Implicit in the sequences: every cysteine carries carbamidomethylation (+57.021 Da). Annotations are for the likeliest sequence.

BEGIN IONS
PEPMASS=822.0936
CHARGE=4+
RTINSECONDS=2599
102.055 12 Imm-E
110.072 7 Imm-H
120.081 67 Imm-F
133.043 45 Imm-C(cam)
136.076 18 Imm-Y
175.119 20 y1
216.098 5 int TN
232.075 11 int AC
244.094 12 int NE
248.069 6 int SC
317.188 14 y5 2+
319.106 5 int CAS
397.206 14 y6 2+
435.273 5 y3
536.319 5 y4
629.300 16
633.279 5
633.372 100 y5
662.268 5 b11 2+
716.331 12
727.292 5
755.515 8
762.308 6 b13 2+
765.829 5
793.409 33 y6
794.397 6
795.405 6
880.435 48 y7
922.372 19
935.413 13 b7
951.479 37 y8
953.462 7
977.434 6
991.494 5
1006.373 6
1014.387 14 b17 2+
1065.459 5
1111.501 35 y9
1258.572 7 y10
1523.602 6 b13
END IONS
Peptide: YYHQLTEGCGNEACTNEFCASCPTFLR
Certainty: 0.90
Modified residues: only the fixed ones
Theoretical neutral mass: 3284.3420 Da
Intensity explained: 83%
Species: Homo sapiens
Order not shown by the fragments: Y1-E7, G8-N11, E12-A13, C14-E17, F25-L26

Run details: The sample derives from Homo sapiens. Sample details: strain: HEK293T; medium: DMEM with 10% fetal calf serum and 2 mM glutamine; method: Q Exactive, HCD, label-free. Enzyme: trypsin. Peptides were fragmented with HCD.